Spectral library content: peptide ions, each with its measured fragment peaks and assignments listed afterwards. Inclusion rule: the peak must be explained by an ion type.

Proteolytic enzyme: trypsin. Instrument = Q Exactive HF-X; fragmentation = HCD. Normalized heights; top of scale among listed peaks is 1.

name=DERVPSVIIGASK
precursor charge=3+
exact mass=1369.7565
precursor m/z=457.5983
        m/z  intensidad  asignación
     129.10       0.326      y1-H2O
     130.09       0.161      y1-NH3
     147.11       0.293          y1
     216.14       0.126      y2-H2O
     234.15       0.311          y2
     238.15       0.125        y5++
     305.19       0.221          y3
     362.21       1.000          y4
     401.18       0.113          b3
     475.29       0.869          y5
     500.25       0.202          b4
     571.35       0.112      y6-NH3
     588.38       0.472          y6
     666.33       0.329      b6-H2O
     684.34       0.397          b6
     755.41       0.296          a7
     783.41       0.802          b7
     896.49       0.230          b8
How sure: 0.99

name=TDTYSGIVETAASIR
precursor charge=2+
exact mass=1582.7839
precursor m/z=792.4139
        m/z  intensidad  asignación
     136.08       0.147      imm. Y
     175.12       0.219          y1
     189.09       0.062          a2
     217.08       0.311          b2
     300.12       0.279      b3-H2O
     318.13       0.366          b3
     375.24       0.087          y3
     446.28       0.097          y4
     463.19       0.096      b4-H2O
     517.32       0.120          y5
     607.24       0.097      b6-H2O
     625.25       0.069          b6
     720.33       0.086      b7-H2O
     747.41       0.502          y7
     846.48       1.000          y8
     959.56       0.209          y9
    1016.59       0.666         y10
    1103.62       0.693         y11
    1266.69       0.171         y12
How sure: 0.90

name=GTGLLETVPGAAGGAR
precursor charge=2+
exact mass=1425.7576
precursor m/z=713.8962
        m/z  intensidad  asignación
     175.12       0.049          y1
     198.09       0.087      b3-H2O
     216.10       0.049          b3
     243.14       0.034      int LE
     301.19       0.153          a4
     311.17       0.026      b4-H2O
     329.19       0.117          b4
     414.28       0.078          a5
     424.26       0.054      b5-H2O
     442.27       0.045          b5
     553.31       0.040      b6-H2O
     559.30       0.035          y7
     654.35       0.047      b7-H2O
     656.36       1.000          y8
     753.43       0.079      b8-H2O
     755.43       0.161          y9
     856.47       0.311         y10
     967.51       0.040     y11-H2O
     985.52       0.302         y11
    1098.60       0.177         y12
How sure: 0.99